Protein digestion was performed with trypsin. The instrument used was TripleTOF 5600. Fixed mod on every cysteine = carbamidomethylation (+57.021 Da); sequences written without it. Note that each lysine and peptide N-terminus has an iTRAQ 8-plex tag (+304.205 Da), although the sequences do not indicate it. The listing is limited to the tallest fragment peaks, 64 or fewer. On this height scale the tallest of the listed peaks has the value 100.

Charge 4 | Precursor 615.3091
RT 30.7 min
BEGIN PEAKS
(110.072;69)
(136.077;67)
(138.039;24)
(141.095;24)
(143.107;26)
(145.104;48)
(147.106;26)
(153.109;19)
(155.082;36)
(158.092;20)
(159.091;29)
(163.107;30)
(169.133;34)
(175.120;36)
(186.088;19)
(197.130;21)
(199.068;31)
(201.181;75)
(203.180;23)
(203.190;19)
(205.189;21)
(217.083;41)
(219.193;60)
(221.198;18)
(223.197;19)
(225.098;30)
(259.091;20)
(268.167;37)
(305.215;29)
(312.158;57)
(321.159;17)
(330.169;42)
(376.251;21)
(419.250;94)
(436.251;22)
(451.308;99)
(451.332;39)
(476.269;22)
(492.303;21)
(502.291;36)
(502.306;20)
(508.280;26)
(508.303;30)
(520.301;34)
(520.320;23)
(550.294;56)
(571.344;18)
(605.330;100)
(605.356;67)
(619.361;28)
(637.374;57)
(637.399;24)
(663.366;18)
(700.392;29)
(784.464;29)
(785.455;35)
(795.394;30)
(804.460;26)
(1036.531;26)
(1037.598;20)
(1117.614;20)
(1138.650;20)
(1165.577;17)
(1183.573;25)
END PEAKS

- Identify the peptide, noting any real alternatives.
  NTVGQYESHTAFTLPGLYR (99%)

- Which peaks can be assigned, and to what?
  175.120 y1 | 508.280 y4 | 605.330 y5 | 1037.598 y9 | 1138.650 y10 | 419.250 b1 | 520.301 b2 | 619.361 b3 | 804.460 b5 | 1183.573 b8 | 158.092 y1-NH3 | 321.159 y2-NH3 | 502.291 b2-H2O | 1165.577 b8-H2O | 492.303 a2 | 268.167 int LPG | 110.072 H immonium | 136.077 Y immonium | 305.215 whole tag

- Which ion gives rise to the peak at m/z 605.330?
  It is y5 at m/z 605.330: the last 5 residues (PGLYR), charge 1+.

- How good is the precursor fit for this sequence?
  Error in ppm: -21.2 (calculated m/z 615.3222).

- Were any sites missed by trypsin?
  None.